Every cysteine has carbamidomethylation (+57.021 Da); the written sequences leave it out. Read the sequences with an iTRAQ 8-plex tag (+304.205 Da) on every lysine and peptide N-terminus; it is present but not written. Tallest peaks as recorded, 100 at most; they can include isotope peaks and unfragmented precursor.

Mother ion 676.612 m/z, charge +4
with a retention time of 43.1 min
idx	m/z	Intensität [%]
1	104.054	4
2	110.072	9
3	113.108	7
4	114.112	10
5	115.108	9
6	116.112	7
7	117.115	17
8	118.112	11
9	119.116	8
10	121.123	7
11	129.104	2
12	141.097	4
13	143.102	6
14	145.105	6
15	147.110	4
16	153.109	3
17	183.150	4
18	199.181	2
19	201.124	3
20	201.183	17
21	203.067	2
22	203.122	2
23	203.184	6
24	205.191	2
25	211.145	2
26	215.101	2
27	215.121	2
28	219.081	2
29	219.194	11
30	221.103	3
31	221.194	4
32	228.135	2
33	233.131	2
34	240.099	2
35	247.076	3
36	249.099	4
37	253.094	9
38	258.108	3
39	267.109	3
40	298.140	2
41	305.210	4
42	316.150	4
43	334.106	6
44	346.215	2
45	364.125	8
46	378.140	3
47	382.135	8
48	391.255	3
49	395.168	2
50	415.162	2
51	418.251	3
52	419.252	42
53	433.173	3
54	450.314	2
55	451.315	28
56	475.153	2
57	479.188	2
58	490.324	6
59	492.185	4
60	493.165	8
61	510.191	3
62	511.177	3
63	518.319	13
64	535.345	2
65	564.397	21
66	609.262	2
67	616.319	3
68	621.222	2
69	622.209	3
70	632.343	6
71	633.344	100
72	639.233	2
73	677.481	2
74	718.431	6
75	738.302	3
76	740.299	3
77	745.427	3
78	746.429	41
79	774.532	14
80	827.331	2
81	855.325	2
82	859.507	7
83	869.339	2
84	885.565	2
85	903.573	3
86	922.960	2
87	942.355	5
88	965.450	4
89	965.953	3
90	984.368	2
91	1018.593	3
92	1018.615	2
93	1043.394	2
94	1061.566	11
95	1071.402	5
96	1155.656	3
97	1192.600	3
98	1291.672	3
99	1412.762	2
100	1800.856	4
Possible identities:
* NVDLLSDMVQEHDEPILK [99%]
Formula: C104[13C]14H195N29[15N]2O38S
Theoretical neutral mass: 2702.4410 Da
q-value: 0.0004
Precursor neutral mass: 2702.419 Da
Stretches of unproven order: S6-D7, Q10-E11, P15-I16
Fragment matches: 633.344 -> b3; 419.252 -> b1; 746.429 -> b4; 451.315 -> y1; 564.397 -> y2; 117.115 -> reporter; 774.532 -> y4; 518.319 -> b2; 118.112 -> reporter; 1061.566 -> b7; 114.112 -> reporter; 110.072 -> imm. H; 115.108 -> reporter; 382.135 -> int EHD; 119.116 -> reporter; 116.112 -> reporter; 121.123 -> reporter; 113.108 -> reporter; 859.507 -> b5; 718.431 -> a4; 334.106 -> int SDM; 490.324 -> a2; 1800.856 -> b13; 305.210 -> tag ion; 965.450 -> b14^2; 104.054 -> imm. M; 267.109 -> int EH; 1192.600 -> b8; 1155.656 -> y7; 616.319 -> b3-NH3; 391.255 -> a1; 511.177 -> int EHDE; 965.953 -> b14^2 isotope; 433.173 -> int SDMV; 258.108 -> int QE; 1018.593 -> y6; 903.573 -> y5; 1291.672 -> b9; 510.191 -> int QEHD; 215.101 -> int VD; 922.960 -> y13^2; 885.565 -> y5-H2O; 1412.762 -> y9; 479.188 -> int HDEP

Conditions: The sample analysed here came from Mus musculus. Recorded for this sample: material: cultured fibroblast cells; time: 24 h treatment; medium: DMEM with 10% fetal bovine serum; mixed in run: normal NIH-3T3 and Ras-transformed NIH-3T3 cells treated with vehicle (DMSO), geldanamycin, PU-H71 or pochoxime A. The proteins had been digested by trypsin. The measurements were made on TripleTOF 5600.